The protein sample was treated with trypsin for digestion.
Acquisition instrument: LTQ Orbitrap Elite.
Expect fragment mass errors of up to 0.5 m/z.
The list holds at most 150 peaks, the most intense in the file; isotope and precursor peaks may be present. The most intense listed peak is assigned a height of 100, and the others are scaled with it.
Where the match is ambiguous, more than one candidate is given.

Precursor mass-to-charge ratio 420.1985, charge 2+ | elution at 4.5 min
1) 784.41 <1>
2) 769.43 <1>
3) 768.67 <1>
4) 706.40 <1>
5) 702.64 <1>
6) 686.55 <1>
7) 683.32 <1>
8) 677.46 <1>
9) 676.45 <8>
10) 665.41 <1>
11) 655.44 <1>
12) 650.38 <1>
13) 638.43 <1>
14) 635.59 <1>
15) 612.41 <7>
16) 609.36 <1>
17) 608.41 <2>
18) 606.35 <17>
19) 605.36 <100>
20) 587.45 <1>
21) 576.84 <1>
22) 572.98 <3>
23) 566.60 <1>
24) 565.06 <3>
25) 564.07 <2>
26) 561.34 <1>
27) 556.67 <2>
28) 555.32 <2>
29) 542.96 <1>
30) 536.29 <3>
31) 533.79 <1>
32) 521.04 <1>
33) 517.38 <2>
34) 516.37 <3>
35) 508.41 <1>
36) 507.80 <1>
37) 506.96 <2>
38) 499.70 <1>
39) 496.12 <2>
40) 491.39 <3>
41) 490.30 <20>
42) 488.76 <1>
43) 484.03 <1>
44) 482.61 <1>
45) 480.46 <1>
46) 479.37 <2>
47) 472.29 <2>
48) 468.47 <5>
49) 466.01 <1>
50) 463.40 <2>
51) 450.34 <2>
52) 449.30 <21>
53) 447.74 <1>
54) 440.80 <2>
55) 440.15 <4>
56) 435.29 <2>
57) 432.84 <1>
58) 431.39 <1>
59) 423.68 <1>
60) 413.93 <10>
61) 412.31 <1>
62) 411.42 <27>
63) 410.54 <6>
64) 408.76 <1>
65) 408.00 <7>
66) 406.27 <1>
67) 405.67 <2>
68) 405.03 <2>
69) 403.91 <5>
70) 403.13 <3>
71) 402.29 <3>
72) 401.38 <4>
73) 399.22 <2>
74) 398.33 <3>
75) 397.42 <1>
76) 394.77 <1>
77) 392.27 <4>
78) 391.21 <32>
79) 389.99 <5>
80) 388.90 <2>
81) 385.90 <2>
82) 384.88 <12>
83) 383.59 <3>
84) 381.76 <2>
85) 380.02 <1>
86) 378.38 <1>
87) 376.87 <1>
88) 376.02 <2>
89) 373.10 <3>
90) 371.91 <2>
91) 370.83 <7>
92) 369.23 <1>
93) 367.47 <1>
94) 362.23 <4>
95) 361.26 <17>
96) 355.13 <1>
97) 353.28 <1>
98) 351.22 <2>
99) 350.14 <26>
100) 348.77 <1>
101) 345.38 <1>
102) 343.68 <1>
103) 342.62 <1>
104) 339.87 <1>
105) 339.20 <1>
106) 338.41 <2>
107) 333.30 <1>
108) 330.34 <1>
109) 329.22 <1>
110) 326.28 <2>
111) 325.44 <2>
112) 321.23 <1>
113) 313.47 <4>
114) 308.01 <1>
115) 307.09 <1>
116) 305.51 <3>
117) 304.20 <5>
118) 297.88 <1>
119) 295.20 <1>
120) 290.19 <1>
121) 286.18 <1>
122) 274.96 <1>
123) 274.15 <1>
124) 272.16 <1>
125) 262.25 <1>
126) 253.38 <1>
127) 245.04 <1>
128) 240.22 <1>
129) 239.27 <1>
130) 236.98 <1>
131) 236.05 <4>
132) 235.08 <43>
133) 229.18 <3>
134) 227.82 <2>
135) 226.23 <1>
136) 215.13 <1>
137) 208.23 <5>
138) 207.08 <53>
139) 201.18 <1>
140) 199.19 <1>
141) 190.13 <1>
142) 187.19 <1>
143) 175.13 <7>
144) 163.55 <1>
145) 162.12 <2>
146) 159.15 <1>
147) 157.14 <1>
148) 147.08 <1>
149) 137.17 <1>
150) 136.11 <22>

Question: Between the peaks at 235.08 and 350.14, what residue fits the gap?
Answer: The interval measures 115.06 and matches aspartate (D), residue mass 115.03.

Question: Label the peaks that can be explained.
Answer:
175.13	y1
304.20	y2
391.21	y3
490.30	y4
605.36	y5
676.45	y6
235.08	b2
350.14	b3
449.30	b4
536.29	b5
207.08	a2
411.42	parent-H2O++
351.22	b3 iso1
392.27	y3 iso1
450.34	b4 iso1
491.39	y4 iso1
606.35	y5 iso1
677.46	y6 iso1

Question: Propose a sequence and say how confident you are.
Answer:
  YADVSER, 99%

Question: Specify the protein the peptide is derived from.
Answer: Uncharacterized protein (Tb05.30F7.370, Q57VF6), residues 338 to 344.